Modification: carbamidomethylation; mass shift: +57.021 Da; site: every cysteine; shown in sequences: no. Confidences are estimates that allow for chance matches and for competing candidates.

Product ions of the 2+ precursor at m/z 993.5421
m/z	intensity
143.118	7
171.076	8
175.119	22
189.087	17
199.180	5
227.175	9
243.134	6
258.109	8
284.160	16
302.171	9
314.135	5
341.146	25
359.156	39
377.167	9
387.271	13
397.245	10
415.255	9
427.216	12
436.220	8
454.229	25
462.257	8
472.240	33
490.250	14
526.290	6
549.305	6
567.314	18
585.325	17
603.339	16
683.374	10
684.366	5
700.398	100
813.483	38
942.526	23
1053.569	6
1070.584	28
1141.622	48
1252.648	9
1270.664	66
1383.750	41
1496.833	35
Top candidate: STSTILIEAQEIPSELVR (secure)
Modified residues: none; Calculated monoisotopic mass: 1985.0681 Da; Mass error: +0.8 ppm; Matched intensity: 81%; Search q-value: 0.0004
Fragment ions: 175.12: y1, 387.27: y3, 700.40: y6, 813.48: y7, 942.53: y8, 1070.58: y9, 1141.62: y10, 1270.66: y11, 1496.83: y13, 189.09: b2, 377.17: b4, 490.25: b5, 603.34: b6, 683.37: y6-NH3, 1252.65: y11-H2O, 171.08: b2-H2O, 258.11: b3-H2O, 359.16: b4-H2O, 472.24: b5-H2O, 585.33: b6-H2O, 462.26: a5, 199.18: int. IL-CO, 227.18: int. IL, 243.13: int. IE, 284.16: int. STI-H2O, 302.17: int. STI, 314.14: int. PSE, 415.26: int. STIL, 427.22: int. EIPS, 526.29: int. PSELV

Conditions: The sample analysed here came from Methylomonas sp. Conditions of this sample: strain: DH-1; material: cells; medium: nitrate mineral salts medium with 20% methane. Proteins were digested with trypsin. The mass spectrometer used was Q Exactive Plus, with HCD as the fragmentation method.